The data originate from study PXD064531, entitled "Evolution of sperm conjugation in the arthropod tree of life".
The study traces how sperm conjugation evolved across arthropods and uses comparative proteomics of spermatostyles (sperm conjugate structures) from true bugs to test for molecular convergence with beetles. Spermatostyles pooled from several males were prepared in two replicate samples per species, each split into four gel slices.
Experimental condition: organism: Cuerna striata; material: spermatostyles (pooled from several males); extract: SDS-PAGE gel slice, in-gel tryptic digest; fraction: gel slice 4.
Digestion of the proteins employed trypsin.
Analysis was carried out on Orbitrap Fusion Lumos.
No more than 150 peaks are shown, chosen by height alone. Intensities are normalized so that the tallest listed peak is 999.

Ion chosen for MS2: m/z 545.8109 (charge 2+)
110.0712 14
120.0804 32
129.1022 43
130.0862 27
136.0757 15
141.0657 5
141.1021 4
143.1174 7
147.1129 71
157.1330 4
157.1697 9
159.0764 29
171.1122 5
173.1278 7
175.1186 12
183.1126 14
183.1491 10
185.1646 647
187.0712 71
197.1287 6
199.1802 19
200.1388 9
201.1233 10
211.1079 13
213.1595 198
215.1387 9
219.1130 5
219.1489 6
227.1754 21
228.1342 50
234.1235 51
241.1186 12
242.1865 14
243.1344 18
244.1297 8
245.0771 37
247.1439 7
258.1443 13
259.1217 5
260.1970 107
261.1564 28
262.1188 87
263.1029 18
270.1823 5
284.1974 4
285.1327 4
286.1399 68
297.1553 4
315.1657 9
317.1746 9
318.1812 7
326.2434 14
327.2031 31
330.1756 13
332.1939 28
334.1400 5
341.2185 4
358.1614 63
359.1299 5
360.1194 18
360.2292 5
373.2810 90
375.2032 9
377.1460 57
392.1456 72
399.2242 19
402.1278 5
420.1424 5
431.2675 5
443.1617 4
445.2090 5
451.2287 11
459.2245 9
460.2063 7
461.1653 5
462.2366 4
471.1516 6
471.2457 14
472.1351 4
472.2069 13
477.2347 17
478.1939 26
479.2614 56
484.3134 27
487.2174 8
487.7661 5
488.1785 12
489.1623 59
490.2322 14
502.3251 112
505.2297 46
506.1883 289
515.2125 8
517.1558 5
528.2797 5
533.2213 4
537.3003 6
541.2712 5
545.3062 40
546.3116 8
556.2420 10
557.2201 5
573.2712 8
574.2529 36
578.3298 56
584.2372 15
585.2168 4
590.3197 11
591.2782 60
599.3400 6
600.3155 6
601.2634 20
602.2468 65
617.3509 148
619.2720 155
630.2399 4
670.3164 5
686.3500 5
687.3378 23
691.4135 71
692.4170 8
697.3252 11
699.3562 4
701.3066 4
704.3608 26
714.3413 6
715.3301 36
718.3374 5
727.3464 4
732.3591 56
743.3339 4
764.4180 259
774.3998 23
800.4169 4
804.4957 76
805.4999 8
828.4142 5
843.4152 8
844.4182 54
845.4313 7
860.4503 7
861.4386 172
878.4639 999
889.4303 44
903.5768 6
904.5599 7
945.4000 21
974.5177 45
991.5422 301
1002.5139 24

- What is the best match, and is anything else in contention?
  VLNFDEILK
P(correct): 99%
Competing matches: none

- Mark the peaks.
  147.1129 y1 +K, 260.1970 y2 +L, 373.2810 y3 +I, 502.3251 y4 +E, 617.3509 y5 +D, 764.4180 y6 +F, 878.4639 y7 +N, 991.5422 y8 +L, 213.1595 b2 +VL, 327.2031 b3 +N, 718.3374 b6 +FDE, 129.1022 y1-18, 130.0862 y1-17, 242.1865 y2-18, 484.3134 y4-18, 599.3400 y5-18, 860.4503 y7-18, 861.4386 y7-17, 974.5177 y8-17, 487.7661 y8-17(2+), 185.1646 a2, 537.3003 parent-17(2+), 199.1802 IL-28 internal, 200.1388 LN-28 internal, 215.1387 EI-28 internal, 227.1754 IL internal, 228.1342 LN internal, 234.1235 NF-28 internal, 243.1344 EI internal, 245.0771 DE internal, 262.1188 NF internal, 263.1029 FD internal, 358.1614 DEI internal, 375.2032 LNF internal, 377.1460 NFD internal, 392.1456 FDE internal, 471.2457 DEIL internal, 490.2322 LNFD internal, 505.2297 FDEI internal, 506.1883 NFDE internal, 120.0804 immonium F

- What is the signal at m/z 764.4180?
  For m/z 764.4180, the assignment is y6: the last 6 residues (FDEILK), charge 1+.

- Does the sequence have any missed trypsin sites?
  No, none.

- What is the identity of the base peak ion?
  What appears at m/z 878.4639 is y7, namely the last 7 residues (NFDEILK), charge 1+.

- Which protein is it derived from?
  Uncharacterized protein (g.22123, A0A1B6GGH2, Cuerna arida), residues 61 to 69; it is shared, with other genes numbering 1.